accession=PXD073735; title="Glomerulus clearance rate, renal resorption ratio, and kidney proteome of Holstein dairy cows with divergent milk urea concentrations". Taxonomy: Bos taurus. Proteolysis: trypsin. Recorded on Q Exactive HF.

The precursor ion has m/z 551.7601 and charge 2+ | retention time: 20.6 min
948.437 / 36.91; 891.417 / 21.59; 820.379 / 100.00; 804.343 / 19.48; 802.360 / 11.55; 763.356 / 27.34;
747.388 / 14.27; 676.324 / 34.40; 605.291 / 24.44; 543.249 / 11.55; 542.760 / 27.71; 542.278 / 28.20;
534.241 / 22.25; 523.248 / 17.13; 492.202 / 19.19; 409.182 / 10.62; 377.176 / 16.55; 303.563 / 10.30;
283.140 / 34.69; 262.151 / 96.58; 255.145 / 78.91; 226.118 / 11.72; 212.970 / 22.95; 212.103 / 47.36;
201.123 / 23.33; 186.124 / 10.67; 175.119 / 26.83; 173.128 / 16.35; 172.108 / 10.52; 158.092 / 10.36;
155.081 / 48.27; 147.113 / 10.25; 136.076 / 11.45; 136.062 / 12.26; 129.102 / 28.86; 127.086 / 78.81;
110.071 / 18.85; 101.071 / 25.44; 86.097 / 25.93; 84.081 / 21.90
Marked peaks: 86.097 is Imm-L/I, 127.086 is a2, 155.081 is b2, 158.092 is y1-NH3, 175.119 is y1, 212.103 is b3, 226.118 is int PGA, 255.145 is a4, 262.151 is y2, 283.140 is b4, 377.176 is y3, 409.182 is b6-H2O, 492.202 is y4, 523.248 is y11^2, 543.249 is p-NH3^2, 605.291 is y5, 676.324 is y6, 763.356 is y7, 802.360 is y8-H2O, 820.379 is y8, 891.417 is y9, 948.437 is y10
Putative peptide: GPGAGSALDDSR (secure)
PTMs: none; Theoretical neutral mass: 1101.5051 Da; Precursor mass error: +0.5 ppm; Intensity explained: 70%; Residues whose order the peaks leave open: none